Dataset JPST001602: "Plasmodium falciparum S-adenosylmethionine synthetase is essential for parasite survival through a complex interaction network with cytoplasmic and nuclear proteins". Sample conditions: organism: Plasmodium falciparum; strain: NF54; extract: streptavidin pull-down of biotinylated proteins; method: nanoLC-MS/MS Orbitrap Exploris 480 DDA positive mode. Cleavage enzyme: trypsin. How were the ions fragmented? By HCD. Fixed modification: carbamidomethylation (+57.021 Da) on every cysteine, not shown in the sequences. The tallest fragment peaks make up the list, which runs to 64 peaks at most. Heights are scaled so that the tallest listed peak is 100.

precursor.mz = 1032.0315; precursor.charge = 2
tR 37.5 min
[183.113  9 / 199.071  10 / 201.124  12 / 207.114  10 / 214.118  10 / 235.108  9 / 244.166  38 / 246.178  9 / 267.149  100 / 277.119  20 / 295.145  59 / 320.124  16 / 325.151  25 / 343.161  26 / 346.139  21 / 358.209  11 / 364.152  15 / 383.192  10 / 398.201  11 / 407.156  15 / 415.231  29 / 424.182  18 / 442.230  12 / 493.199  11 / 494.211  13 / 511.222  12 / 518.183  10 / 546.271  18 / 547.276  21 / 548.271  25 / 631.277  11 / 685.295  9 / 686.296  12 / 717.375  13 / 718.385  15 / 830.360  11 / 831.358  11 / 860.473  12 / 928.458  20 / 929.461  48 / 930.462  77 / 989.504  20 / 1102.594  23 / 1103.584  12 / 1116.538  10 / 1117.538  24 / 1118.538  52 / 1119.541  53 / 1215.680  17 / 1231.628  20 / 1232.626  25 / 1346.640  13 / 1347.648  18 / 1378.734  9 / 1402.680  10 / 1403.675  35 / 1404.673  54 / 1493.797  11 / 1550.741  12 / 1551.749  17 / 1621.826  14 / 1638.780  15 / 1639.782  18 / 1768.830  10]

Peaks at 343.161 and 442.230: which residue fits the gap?
Peak-to-peak difference 99.069; matches valine (V), residue mass 99.068.

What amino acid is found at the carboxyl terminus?
Lysine [K].

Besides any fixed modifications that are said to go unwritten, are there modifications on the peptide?
No modifications to list.

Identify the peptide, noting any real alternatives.
1) EVNVENYLLECNNIIVK 99%

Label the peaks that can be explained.
201.124  a2+
246.178  y2+
325.151  b3-H2O+
343.161  b3+
442.230  b4+
830.360  b7-H2O+
831.358  b7-NH3+
860.473  y7+
989.504  y8+
1102.594  y9+
1215.680  y10+
1378.734  y11+
1621.826  y13+

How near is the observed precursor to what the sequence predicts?
Calculated m/z 1032.0275 implies an error of +3.9 ppm.

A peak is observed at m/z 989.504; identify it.
Peak at m/z 989.504, assigned y8+: the last 8 residues (ECNNIIVK), charge 1+.

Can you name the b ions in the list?
b3 and b4.

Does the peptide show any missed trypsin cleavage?
No missed cleavages.